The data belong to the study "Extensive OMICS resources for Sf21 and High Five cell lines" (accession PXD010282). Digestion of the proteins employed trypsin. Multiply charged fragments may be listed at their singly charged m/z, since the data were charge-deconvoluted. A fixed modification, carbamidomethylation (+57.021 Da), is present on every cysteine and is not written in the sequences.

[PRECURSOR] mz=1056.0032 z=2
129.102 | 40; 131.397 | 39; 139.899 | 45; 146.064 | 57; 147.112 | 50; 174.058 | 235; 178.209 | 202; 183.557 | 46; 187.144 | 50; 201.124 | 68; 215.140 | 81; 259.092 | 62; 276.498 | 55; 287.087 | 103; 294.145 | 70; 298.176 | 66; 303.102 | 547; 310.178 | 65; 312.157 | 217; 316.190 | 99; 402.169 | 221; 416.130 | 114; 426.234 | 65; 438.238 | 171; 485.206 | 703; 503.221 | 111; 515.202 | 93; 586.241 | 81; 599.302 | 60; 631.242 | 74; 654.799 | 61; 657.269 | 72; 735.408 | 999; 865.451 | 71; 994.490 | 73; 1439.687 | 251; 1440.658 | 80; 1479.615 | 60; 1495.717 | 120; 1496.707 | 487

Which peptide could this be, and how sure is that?
[Acetyl]-MEVTLGPNSFEEPSIQYK - secure, 99%

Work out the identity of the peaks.
ion	m/z
y1-H2O	129.10
a1	146.06
y1	147.11
b1	174.06
internal TL-CO	187.14
internal VT	201.12
internal TL	215.14
internal PSI	298.18
b2	303.10
y2	310.18
b3	402.17
y3	438.24
b4-H2O	485.21
b4	503.22
y6	735.41
y13	1495.72

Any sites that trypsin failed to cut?
Missed sites: 0.

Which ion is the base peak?
m/z 735.408 is y6: the last 6 residues (PSIQYK), charge 1+.

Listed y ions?
y1, y2, y3, y6 and y13.

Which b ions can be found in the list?
b1, b2, b3 and b4.